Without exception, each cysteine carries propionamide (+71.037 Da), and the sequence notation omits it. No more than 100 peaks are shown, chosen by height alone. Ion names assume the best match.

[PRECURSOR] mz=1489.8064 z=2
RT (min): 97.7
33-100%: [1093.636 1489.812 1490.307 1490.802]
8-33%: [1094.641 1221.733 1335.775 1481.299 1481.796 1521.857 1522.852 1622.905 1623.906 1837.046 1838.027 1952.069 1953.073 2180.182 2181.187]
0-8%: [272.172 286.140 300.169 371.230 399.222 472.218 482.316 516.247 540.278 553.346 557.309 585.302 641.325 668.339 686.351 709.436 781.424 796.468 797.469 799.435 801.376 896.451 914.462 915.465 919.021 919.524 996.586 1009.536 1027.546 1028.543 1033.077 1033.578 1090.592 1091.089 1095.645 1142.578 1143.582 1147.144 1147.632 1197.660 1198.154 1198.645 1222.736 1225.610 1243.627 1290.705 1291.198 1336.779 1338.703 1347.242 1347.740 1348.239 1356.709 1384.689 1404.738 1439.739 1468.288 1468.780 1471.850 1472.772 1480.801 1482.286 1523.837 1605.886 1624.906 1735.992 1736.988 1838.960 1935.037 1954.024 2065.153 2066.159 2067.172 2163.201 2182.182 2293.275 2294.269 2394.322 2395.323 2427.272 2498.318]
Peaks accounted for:
ion	m/z
y2	272.17
y4	482.32
y5	553.35
y7	709.44
y8	796.47
y10	996.59
y11	1093.64
y12	1221.73
y13	1335.78
y14	1521.86
y15	1622.91
y16	1735.99
y17	1837.05
y17 2+	919.02
y18	1952.07
y19	2065.15
y19 2+	1033.08
y20	2180.18
y20 2+	1090.59
y21	2293.28
y21 2+	1147.14
y22	2394.32
y22 2+	1197.66
y23 2+	1290.71
y24 2+	1347.24
y25 2+	1404.74
b3	286.14
b4	399.22
b5	585.30
b6	686.35
b7	799.44
b8	914.46
b9	1027.55
b10	1142.58
b11	1243.63
b12	1356.71
y15-NH3	1605.89
y18-NH3	1935.04
b6-H2O	668.34
b7-H2O	781.42
b8-H2O	896.45
b9-H2O	1009.54
b11-H2O	1225.61
b12-H2O	1338.70
b13-H2O	1439.74
a4	371.23
a5	557.31
precursor-H2O 2+	1480.80
precursor-NH3 2+	1481.30
precursor 2+	1489.81
LW internal	300.17
GDLW internal	472.22
DLWT internal	516.25
y8 isotope	797.47
b8 isotope	915.47
y17 2+ isotope	919.52
b9 isotope	1028.54
y19 2+ isotope	1033.58
y20 2+ isotope	1091.09
y11 isotope	1094.64
y11 2nd isotope	1095.65
b10 isotope	1143.58
y22 2+ isotope	1198.15
y12 isotope	1222.74
y23 2+ isotope	1291.20
y13 isotope	1336.78
y24 2+ isotope	1347.74
y24 2+ 2nd isotope	1348.24
precursor-NH3 2+ isotope	1481.80
precursor-NH3 2+ 2nd isotope	1482.29
precursor 2+ isotope	1490.31
precursor 2+ 2nd isotope	1490.80
y14 isotope	1522.85
y15 isotope	1623.91
y15 2nd isotope	1624.91
y16 isotope	1736.99
y18 isotope	1953.07
y19 isotope	2066.16
y19 2nd isotope	2067.17
y20 isotope	2181.19
y20 2nd isotope	2182.18
y21 isotope	2294.27
y22 isotope	2395.32
Best match: LGDLWTLDIDTLTWNKPSLSGVAPLPR - 0.99
PTMs: none
Theoretical neutral mass: 2977.5913 Da
Intensity explained: 95%
Protein match: Host cell factor 1 (HCFC1, P51610)
Neutral mass: 2977.598 Da

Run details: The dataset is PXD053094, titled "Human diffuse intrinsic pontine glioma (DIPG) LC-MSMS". Source organism: Homo sapiens. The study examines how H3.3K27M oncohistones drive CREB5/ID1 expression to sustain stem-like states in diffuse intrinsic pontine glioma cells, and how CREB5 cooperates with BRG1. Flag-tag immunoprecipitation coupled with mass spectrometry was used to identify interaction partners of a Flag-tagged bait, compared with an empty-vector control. Experimental condition: material: anti-Flag immunoprecipitate from whole-cell lysate; extract: Flag affinity pull-down, SDS-PAGE gel bands. Proteins were cut into peptides with trypsin. The spectra come from Q Exactive HF, and fragmentation was by HCD.